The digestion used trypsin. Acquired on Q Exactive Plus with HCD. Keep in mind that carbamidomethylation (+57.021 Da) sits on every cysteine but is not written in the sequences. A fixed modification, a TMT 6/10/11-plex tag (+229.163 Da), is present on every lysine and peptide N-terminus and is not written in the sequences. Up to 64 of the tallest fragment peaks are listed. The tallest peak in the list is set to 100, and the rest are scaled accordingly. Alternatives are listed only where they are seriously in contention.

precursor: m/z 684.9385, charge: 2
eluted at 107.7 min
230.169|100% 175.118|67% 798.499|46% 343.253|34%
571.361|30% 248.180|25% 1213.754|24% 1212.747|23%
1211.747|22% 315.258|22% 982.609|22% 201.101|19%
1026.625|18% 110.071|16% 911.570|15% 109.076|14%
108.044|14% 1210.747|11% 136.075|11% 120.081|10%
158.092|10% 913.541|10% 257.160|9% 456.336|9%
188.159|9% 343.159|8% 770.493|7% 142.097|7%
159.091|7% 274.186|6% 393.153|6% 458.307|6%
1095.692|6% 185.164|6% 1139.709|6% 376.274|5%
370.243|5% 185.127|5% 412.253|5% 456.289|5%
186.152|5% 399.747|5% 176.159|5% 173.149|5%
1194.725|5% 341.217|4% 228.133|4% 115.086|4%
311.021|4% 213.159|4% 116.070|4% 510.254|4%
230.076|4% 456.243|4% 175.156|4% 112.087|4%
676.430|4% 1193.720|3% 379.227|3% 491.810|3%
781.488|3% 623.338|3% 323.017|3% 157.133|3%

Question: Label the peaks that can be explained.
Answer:
175.118	y(1)
274.186	y(2)
458.307	y(4)
913.541	y(8)
1026.625	y(9)
343.253	b(1)
456.336	b(2)
571.361	b(3)
911.570	b(6)
982.609	b(7)
1095.692	b(8)
158.092	y(1)-NH3
257.160	y(2)-NH3
370.243	y(3)-NH3
781.488	y(7)-NH3
315.258	a(1)
676.430	p-NH3^2+
157.133	int(LA-CO)
185.127	int(LA)
185.164	int(LV-CO)
213.159	int(LV)
228.133	int(NL)
230.076	int(DN)
341.217	int(NLL)
343.159	int(LDN)
412.253	int(NLLA)
456.243	int(LDNL)
112.087	immonium R-NH3
230.169	tag ion

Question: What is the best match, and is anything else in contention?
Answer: LLDNLLALVR (near certain)

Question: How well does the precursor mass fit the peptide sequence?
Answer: Theoretical m/z 684.9424; mass error -5.8 ppm.